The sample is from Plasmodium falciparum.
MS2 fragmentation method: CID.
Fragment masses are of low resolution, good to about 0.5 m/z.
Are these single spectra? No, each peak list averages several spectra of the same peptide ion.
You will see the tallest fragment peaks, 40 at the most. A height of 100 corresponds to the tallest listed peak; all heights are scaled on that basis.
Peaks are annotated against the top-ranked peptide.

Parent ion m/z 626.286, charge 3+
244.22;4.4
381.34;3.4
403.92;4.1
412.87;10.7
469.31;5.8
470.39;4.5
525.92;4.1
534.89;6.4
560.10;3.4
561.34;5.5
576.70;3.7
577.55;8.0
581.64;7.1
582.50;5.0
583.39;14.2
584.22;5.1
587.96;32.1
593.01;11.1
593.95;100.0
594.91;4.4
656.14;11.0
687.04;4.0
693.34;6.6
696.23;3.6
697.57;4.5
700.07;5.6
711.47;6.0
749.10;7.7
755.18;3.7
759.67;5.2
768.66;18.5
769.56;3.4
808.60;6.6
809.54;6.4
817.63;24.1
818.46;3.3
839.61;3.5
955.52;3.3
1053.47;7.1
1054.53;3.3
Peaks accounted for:
- 244.22: y2
- 381.34: y3
- 412.87: y7^2
- 469.31: b4-H3PO4
- 583.39: y5
- 584.22: y5 iso1
- 593.95: precursor-H3PO4^3
- 656.14: y11^2
- 697.57: y12-H3PO4^2
- 700.07: b12-H3PO4^2
- 749.10: b12^2
- 755.18: y13-H3PO4^2
- 768.66: b13-H3PO4^2
- 817.63: b13^2
- 955.52: b8-H3PO4
- 1053.47: b8
- 1054.53: b8 iso1
Rank 1: RNDT[+79.9663]LEEDLKSDHPK (0.99)
Explained intensity: 61% | Backbone bonds with an ion: 5 of 14